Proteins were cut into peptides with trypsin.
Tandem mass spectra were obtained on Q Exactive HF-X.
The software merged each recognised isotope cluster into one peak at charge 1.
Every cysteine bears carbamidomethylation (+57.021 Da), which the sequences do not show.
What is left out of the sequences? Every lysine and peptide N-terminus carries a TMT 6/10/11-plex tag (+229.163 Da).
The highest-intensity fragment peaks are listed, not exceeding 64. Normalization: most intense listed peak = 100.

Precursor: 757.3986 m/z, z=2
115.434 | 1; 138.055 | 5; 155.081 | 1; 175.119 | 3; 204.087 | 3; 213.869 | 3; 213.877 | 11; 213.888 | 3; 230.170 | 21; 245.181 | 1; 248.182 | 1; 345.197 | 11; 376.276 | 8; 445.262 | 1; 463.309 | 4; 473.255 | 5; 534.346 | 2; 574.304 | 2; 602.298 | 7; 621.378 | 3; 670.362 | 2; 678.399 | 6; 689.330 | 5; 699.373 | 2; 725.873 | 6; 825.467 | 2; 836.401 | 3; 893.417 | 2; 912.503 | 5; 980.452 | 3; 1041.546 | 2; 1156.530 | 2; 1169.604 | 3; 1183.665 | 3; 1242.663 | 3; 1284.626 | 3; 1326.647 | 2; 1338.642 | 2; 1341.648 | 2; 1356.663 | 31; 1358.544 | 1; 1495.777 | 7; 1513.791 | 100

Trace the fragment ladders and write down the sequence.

Given a precursor m/z of 757.3986 and a charge of 2+, the neutral mass equals 1512.783 Da.

y series | from C-terminus | start H2O + H+ (19.018):
y1 376.276: +357.258 = K(+229.16)
y2 463.309: +87.033 = S
y3 534.346: +71.037 = A
y4 621.378: +87.032 = S
y5 678.399: +57.021 = G
y6 825.467: +147.068 = F
y7 912.503: +87.036 = S
y8 1041.546: +129.043 = E
y9 1169.604: +128.058 = Q
Gap between the last y ion and the whole peptide (MH+): 344.19 = D with the terminal +229.16

Series: b; read from: N-terminus; start: a proton (1.007):
b1 345.197: +344.190 = D with the terminal +229.16
b2 473.255: +128.058 = Q
b3 602.298: +129.043 = E
b4 689.330: +87.032 = S
b5 836.401: +147.071 = F
b6 893.417: +57.016 = G
b7 980.452: +87.035 = S
Final b -> MH+ less water: 515.33 = a stretch of undetermined residues

It matches DQESFGSASK, which is 1512.783 Da by calculation.

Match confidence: confident, 99%
Peak assignments:
y1	376.28
y2	463.31
y3	534.35
y4	621.38
y5	678.40
y6	825.47
y7	912.50
y8	1041.55
y9	1169.60
b1	345.20
b2	473.26
b3	602.30
b4	689.33
b5	836.40
b6	893.42
b7	980.45
a2	445.26
a3	574.30
precursor	1513.79
tag ion	230.17